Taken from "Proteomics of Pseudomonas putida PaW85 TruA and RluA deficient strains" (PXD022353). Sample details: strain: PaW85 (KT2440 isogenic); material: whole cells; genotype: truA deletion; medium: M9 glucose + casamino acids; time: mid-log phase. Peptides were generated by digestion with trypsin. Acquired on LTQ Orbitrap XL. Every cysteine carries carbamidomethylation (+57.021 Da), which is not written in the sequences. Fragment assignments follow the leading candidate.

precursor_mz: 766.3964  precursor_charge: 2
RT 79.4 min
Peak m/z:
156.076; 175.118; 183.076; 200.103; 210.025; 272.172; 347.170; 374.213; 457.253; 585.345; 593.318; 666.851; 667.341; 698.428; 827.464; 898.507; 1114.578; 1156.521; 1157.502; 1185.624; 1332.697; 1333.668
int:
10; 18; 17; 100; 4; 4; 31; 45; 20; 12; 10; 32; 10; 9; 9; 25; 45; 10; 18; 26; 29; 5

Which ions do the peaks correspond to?
y1 175.118
y2 272.172
y4 457.253
y5 585.345
y6 698.428
y7 827.464
y8 898.507
y10 1114.578
y11 1185.624
y11²⁺ 593.318
y12 1332.697
y12²⁺ 666.851
b2 200.103
b3 347.170
b2-NH3 183.076

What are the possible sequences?
AQFASEAELKANPR
ID confidence: 0.99